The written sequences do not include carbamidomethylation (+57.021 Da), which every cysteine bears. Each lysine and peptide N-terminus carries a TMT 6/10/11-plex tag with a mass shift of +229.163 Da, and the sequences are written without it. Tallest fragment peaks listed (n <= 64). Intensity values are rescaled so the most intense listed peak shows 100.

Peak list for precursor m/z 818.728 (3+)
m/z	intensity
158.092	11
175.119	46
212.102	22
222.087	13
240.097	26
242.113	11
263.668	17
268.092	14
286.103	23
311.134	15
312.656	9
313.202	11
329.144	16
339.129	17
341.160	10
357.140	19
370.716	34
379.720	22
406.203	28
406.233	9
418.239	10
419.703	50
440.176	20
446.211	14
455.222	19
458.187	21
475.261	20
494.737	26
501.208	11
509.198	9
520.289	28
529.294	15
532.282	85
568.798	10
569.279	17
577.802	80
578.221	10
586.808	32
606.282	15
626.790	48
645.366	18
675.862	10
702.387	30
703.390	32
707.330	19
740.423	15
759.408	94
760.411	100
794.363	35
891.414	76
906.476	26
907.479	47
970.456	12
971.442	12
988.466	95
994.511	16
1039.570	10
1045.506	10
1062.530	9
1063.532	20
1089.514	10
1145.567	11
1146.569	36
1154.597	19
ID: ARS(ph)VDALDDLTPPSTAESGSR
P(correct): 0.99
PTMs: phosphorylation on S3 | Formula: C95[13C]4H166N28[15N]O41P | Share of listed intensity explained: 46% | Bonds covered: 13 of 20 | Measured neutral mass: 2453.162 Da | Order not fixed by the main ion series: A1-S3, V4-D5, L7-D8, A16-E17, S18-S20
Ions assigned:
y1 +R: 175.119
y4 +SGS: 406.203
y6 +AE: 606.282
y7 +T: 707.330
y8 +S: 794.363
y9 +P: 891.414
y9 2+: 446.211
y10 +P: 988.466
y10 2+: 494.737
y11 +T: 1089.514
b3 2+ +ARS(ph): 312.656
b5 2+ +VD: 419.703
b6 2+ +A: 455.222
b8 2+ +LD: 569.279
b9 2+ +D: 626.790
y1-NH3: 158.092
y10-H2O: 970.456
y10-NH3: 971.442
b3-H3PO4 2+: 263.668
b4-H3PO4 2+: 313.202
b5-H3PO4: 740.423
b5-H3PO4 2+: 370.716
b6-H3PO4 2+: 406.233
b8-H3PO4: 1039.570
b8-H3PO4 2+: 520.289
b9-H3PO4: 1154.597
b9-H3PO4 2+: 577.802

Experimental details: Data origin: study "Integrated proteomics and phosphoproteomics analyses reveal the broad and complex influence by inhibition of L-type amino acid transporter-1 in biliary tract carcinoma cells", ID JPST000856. Sample origin: Homo sapiens. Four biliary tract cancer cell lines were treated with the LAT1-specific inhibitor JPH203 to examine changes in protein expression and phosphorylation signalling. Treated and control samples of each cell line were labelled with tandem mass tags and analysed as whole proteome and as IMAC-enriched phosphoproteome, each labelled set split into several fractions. Sample conditions: strain: KKU-213; material: biliary tract cancer cells; extract: IMAC phosphopeptide enrichment. The digestion used trypsin. Instrument = Q Exactive.